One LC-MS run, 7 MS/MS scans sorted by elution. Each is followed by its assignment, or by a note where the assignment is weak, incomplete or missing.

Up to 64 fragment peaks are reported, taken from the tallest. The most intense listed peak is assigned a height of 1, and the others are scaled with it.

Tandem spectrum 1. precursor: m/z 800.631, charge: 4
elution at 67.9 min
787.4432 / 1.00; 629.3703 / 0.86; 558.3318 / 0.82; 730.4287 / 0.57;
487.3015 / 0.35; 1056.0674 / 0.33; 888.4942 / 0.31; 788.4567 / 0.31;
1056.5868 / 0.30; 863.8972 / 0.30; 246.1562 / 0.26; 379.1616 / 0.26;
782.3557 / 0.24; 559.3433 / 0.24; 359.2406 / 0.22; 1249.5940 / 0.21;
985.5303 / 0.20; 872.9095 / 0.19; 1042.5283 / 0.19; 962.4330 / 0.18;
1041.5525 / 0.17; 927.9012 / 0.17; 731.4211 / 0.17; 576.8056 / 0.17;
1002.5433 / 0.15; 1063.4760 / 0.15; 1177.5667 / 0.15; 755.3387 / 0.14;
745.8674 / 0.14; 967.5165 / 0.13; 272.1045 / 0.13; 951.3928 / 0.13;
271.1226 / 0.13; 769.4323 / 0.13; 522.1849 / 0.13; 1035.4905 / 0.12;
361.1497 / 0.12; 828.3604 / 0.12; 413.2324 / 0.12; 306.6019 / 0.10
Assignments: 246.1562 = y2, 359.2406 = y3, 361.1497 = internal-YQS-H2O, 379.1616 = internal-YQS, 487.3015 = y4, 558.3318 = y5, 629.3703 = y6, 730.4287 = y7, 769.4323 = y8-H2O, 782.3557 = b13^2, 787.4432 = y8, 863.8972 = b14^2, 888.4942 = y9, 927.9012 = b15^2, 962.4330 = b16-H2O^2, 1002.5433 = y10, 1041.5525 = y11-H2O, 1042.5283 = y11-NH3
Sequence: ANGYDADKNLK[Carboxymethyl]WEYQSAQGNTGTAAQIAR
Confidence: 20%
Runners-up: ANGYDADK[Carboxymethyl]NLKWEYQSAQGNTGTAAQIAR [15%]
The fragments leave the site open.

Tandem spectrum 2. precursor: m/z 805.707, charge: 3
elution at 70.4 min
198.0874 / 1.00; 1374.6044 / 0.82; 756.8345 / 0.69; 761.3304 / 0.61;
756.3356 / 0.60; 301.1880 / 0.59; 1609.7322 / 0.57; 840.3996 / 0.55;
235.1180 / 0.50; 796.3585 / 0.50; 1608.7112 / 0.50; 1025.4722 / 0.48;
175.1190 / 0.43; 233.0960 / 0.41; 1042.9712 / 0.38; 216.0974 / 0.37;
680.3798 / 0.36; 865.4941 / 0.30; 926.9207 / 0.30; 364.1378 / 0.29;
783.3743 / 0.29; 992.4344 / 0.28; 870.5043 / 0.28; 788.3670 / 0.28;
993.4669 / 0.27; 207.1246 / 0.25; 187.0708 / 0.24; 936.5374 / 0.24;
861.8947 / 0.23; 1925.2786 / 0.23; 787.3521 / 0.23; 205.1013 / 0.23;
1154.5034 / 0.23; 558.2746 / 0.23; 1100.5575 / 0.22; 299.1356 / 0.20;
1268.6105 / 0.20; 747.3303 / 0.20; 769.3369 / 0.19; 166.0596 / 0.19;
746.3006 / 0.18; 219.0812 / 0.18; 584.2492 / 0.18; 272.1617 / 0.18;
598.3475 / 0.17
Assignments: 175.1190 = y1, 187.0708 = internal-EG, 198.0874 = b3-H2O, 205.1013 = internal-TM-CO, 207.1246 = internal-PH-CO, 216.0974 = b3, 233.0960 = internal-TM, 235.1180 = internal-PH, 272.1617 = internal-GLT, 364.1378 = internal-TMM, 584.2492 = internal-PHGYE, 747.3303 = y14-H2O^2, 756.3356 = y14^2, 756.8345 = y14^2+i, 783.3743 = y7, 787.3521 = b15^2, 796.3585 = y15-NH3^2, 840.3996 = y8, 926.9207 = y17^2, 992.4344 = y18^2, 1025.4722 = y10, 1042.9712 = y19^2, 1154.5034 = y11, 1374.6044 = y13, 1608.7112 = y15
Sequence: ASGLTMMLPHGYEGQGPEHSSAR at M+2
Confidence: 99%
Runners-up: none
Calculated monoisotopic mass: 2412.0951 Da
Explained intensity: 64%
Bonds covered: 12 of 22
Protein's organism: Cupriavidus metallidurans
Order not shown by the fragments: A1-G3, M7-L8, G11-Y12, G14-Q15, P17-A22

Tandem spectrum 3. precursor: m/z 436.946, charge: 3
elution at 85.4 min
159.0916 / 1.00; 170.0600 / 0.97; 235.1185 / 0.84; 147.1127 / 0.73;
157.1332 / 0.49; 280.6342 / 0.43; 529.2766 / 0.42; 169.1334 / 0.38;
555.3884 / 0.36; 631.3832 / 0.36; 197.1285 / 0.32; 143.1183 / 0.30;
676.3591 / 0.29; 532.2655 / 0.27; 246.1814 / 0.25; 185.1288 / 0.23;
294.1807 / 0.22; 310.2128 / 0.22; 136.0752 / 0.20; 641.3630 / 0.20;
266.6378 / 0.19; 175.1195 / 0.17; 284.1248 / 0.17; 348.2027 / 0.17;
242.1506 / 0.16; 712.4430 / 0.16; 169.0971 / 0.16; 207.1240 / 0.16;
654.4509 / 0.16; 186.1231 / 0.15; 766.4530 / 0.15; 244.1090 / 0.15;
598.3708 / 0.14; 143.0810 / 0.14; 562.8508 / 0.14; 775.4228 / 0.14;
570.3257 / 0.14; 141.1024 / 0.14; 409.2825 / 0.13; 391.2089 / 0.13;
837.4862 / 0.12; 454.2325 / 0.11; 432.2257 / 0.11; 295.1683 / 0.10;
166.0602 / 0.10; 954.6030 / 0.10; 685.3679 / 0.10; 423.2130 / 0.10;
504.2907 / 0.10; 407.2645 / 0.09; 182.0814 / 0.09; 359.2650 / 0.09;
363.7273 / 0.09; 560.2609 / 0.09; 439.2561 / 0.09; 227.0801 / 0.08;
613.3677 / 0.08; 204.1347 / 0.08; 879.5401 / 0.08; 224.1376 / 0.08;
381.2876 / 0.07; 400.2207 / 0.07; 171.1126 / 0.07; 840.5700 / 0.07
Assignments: 147.1127 = y1, 157.1332 = a2, 185.1288 = b2, 224.1376 = b3-H2O, 242.1506 = b3, 246.1814 = y2, 310.2128 = internal-PVL, 359.2650 = y3, 400.2207 = internal-DK[Carbamidomethyl]V, 409.2825 = internal-VPVL, 555.3884 = y5, 562.8508 = y10^2, 598.3708 = y11^2, 654.4509 = y6, 954.6030 = y8
Sequence: LAGLDK[Carbamidomethyl]VPVLVK
Confidence: 70%
Runners-up: none

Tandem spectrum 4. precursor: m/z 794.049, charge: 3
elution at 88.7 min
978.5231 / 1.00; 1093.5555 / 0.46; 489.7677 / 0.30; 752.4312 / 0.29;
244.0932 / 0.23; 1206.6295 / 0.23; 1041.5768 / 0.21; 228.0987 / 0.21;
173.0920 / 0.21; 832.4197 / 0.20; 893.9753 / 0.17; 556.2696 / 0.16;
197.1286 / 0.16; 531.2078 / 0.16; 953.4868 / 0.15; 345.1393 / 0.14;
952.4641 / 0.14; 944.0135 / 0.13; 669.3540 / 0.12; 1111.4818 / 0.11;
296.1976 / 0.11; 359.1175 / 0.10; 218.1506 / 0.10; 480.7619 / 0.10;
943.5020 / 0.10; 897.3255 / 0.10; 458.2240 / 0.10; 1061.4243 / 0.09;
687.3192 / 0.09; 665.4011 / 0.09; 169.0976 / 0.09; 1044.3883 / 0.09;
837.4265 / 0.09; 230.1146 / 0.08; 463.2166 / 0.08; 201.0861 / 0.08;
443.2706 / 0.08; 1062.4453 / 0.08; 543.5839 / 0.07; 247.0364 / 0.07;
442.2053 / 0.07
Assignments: 173.0920 = b2, 244.0932 = internal-NE, 345.1393 = internal-TGGE, 359.1175 = internal-DNE, 480.7619 = y8-H2O^2, 489.7677 = y8^2, 531.2078 = b5, 556.2696 = internal-PESGK[Carbamidomethyl], 665.4011 = y5, 669.3540 = internal-PESGK[Carbamidomethyl]L, 752.4312 = y6, 832.4197 = y15^2, 978.5231 = y8, 1044.3883 = b10-NH3, 1061.4243 = b10, 1093.5555 = y9, 1206.6295 = y10
Sequence: TADNEWTGGEILDPESGK[Carbamidomethyl]LYK
Confidence: 35%
Runners-up: none

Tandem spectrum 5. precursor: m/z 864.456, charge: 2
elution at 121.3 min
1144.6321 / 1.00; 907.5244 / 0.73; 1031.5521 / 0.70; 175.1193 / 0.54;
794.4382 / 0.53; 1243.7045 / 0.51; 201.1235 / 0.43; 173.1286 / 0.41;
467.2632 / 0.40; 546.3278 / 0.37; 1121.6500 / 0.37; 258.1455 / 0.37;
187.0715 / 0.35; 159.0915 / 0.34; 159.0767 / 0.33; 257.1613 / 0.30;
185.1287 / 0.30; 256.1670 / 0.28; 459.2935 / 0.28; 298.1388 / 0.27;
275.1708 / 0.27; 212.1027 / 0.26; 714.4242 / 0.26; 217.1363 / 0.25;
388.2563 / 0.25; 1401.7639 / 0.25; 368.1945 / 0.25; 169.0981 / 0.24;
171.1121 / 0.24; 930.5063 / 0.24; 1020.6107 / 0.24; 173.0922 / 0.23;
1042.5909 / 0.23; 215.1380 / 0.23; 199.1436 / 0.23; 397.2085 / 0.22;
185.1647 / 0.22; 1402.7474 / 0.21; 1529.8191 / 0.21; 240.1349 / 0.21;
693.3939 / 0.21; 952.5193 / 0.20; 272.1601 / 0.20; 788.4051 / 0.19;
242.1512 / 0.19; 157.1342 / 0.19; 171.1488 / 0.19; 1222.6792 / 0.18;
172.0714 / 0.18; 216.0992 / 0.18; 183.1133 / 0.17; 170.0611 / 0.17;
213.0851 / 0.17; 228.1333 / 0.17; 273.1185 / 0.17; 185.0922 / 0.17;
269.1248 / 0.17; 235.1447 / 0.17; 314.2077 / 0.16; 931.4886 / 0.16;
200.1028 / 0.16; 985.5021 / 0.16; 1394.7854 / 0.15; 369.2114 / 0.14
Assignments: 159.0767 = a2, 187.0715 = b2, 257.1613 = y2-H2O, 258.1455 = y2-NH3, 272.1601 = internal-SAI, 273.1185 = internal-GNT, 275.1708 = y2, 388.2563 = y3, 459.2935 = y4, 546.3278 = y5, 693.3939 = y6, 794.4382 = y7, 907.5244 = y8, 1020.6107 = y9, 1121.6500 = y10
Sequence: DAFGNTTILTFSAIQK at M+1
Confidence: 99%
Runners-up: none
Calculated monoisotopic mass: 1725.8938 Da
Explained intensity: 28%
Bonds covered: 10 of 15
Protein's organism: Cupriavidus metallidurans
Order not shown by the fragments: D1-A2, F3-T6, Q15-K16

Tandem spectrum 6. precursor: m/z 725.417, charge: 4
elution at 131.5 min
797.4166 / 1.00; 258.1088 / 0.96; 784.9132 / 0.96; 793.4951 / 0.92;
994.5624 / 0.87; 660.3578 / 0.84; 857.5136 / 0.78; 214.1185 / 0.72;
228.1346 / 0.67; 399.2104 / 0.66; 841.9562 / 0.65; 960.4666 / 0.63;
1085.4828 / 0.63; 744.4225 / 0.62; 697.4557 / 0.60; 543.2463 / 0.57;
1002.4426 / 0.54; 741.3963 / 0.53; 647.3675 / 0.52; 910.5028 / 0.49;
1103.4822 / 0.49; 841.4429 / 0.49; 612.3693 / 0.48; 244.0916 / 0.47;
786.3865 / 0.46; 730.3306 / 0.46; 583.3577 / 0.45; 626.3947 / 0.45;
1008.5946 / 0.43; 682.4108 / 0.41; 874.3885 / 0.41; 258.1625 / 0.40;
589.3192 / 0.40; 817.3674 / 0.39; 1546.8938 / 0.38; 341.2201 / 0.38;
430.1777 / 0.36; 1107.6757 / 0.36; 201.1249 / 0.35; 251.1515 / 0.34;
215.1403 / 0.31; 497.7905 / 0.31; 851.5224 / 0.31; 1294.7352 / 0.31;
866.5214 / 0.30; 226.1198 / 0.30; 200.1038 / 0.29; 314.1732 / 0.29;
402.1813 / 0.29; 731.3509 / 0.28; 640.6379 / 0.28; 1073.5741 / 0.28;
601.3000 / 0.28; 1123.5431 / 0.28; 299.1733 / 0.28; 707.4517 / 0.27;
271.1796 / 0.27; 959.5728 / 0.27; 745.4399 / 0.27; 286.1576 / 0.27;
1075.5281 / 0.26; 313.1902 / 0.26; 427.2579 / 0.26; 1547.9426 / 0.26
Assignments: 215.1403 = y4-NH3^2, 258.1088 = b3, 427.2579 = y12^3, 583.3577 = y5, 745.4399 = y14^2, 793.4951 = y7, 857.5136 = y16-H2O^2, 866.5214 = y16^2, 959.5728 = y18^2, 1008.5946 = y9, 1546.8938 = y15
Sequence: GAEVNVAAGVLSVK[Carbamidomethyl]GPLGTLSQPIHSLVK
Confidence: 40%
Runners-up: none

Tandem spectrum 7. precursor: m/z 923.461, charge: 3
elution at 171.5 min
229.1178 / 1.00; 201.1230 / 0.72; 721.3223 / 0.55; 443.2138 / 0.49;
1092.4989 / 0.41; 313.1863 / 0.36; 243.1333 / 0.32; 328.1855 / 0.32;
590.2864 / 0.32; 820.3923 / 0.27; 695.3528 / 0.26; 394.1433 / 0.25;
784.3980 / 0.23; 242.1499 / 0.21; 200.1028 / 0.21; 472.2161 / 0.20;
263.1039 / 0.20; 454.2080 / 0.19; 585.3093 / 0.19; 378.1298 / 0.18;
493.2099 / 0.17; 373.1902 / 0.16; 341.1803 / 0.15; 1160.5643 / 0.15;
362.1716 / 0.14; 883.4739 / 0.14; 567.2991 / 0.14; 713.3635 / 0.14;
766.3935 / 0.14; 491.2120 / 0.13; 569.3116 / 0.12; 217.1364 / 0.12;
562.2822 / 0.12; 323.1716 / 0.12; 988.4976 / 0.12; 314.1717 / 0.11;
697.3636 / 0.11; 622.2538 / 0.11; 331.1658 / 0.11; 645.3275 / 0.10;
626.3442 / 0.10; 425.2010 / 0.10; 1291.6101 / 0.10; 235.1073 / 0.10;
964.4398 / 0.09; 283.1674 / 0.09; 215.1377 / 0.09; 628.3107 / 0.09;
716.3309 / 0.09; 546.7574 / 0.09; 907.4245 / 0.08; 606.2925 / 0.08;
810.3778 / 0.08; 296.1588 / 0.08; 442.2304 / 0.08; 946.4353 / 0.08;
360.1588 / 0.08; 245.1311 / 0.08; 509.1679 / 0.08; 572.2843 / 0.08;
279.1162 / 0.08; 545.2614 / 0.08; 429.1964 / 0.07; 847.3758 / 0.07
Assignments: 215.1377 = a2, 243.1333 = b2, 296.1588 = b3-H2O, 314.1717 = b3, 429.1964 = b4, 546.7574 = y10^2, 695.3528 = y6, 810.3778 = y7, 988.4976 = b9, 1092.4989 = y10
Sequence: LEADAFDLILMDVVMPGQN[Deamidated]GYQATR
Confidence: 35%
Runners-up: none

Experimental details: Taxonomy: Cupriavidus metallidurans CH34. Peptides were produced with trypsin as the protease. Mass spectrometer: Orbitrap Exploris 480. Fragmentation method: HCD.